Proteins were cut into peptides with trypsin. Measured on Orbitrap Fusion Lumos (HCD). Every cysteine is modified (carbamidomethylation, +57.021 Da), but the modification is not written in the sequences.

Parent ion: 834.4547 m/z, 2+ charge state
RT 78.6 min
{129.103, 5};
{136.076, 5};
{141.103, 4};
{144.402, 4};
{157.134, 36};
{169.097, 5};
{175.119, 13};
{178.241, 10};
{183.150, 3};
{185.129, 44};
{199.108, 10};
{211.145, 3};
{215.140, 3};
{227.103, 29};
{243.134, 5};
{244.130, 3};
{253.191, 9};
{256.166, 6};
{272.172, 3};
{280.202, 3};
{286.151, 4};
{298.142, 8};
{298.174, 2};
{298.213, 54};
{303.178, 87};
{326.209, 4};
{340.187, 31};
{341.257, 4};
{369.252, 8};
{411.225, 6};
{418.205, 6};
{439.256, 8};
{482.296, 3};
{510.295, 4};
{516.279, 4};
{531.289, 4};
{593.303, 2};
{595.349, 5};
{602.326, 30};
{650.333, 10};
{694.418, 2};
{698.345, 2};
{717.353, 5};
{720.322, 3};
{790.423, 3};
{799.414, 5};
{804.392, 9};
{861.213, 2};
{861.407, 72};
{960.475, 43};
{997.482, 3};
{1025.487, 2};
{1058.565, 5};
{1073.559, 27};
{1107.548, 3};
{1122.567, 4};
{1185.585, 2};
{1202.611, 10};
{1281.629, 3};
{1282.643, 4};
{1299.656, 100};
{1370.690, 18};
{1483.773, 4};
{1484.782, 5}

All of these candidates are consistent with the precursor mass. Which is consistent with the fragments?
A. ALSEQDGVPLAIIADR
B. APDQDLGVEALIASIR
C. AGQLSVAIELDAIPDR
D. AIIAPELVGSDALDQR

D, peptide AIIAPELVGSDALDQR.

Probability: 99%
What each peak is: 141.103 [internal AP-28], 157.134 [a2], 169.097 [internal AP], 175.119 [y1], 185.129 [b2], 199.108 [internal PE-28], 215.140 [internal EL-28], 227.103 [internal PE], 243.134 [internal EL], 244.130 [internal VGS], 280.202 [b3-18], 286.151 [y2-17], 298.142 [internal APE], 298.213 [b3], 303.178 [y2], 340.187 [internal PEL], 341.257 [a4], 369.252 [b4], 411.225 [internal IAPE], 418.205 [y3], 439.256 [internal PELV], 531.289 [y4], 595.349 [b6], 602.326 [y5], 650.333 [y12(2+)], 717.353 [y6], 790.423 [y15-17(2+)], 804.392 [y7], 861.407 [y8], 960.475 [y9], 1073.559 [y10], 1185.585 [y11-17], 1202.611 [y11], 1299.656 [y12], 1370.690 [y13], 1483.773 [y14], 1484.782 [y14+i]